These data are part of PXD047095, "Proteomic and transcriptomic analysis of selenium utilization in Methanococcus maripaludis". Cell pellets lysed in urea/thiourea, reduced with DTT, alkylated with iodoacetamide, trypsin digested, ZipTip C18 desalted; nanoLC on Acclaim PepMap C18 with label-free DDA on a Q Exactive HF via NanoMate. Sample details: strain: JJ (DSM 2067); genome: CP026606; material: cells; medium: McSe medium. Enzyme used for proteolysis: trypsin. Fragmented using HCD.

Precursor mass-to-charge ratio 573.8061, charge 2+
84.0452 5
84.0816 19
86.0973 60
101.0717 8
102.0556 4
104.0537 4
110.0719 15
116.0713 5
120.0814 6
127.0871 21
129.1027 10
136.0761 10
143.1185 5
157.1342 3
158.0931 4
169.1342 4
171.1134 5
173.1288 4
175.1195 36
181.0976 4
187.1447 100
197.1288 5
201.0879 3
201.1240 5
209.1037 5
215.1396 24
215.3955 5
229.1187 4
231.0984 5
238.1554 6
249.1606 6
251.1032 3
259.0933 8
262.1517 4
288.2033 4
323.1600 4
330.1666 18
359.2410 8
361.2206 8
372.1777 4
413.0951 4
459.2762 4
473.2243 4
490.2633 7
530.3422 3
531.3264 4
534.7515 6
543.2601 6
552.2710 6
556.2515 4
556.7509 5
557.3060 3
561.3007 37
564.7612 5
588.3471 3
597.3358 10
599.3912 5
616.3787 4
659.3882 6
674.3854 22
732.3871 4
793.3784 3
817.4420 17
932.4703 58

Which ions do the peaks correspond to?
y1 +R	175.1195
y2 +S	262.1517
y3 +V	361.2206
y4 +E	490.2633
y5 +A	561.3007
y6 +I	674.3854
y7 +E[+14.0157]	817.4420
y8 +D	932.4703
b2 +TL	215.1396
b3 +D	330.1666
b4 +E[+14.0157]	473.2243
y1-NH3	158.0931
b2-H2O	197.1288
a2	187.1447
int. AE	201.0879
int. LD-CO	201.1240
int. LD	229.1187
int. DE[+14.0157]-CO	231.0984
int. DE[+14.0157]	259.0933
int. LDE[+14.0157]	372.1777
imm(E-H2O)	84.0452
imm(L/I)	86.0973
imm(E)	102.0556

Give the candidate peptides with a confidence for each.
TLDE[+14.0157]IAEVSR
Certainty: strong
Alternatives: none found

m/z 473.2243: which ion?
That peak, m/z 473.2243, is b4: the first 4 residues (TLDE), charge 1+.

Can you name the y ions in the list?
y1, y2, y3, y4, y5, y6, y7 and y8.

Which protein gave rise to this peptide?
Transcription initiation factor IIB (tfb, Q6M176), residues 213 to 222.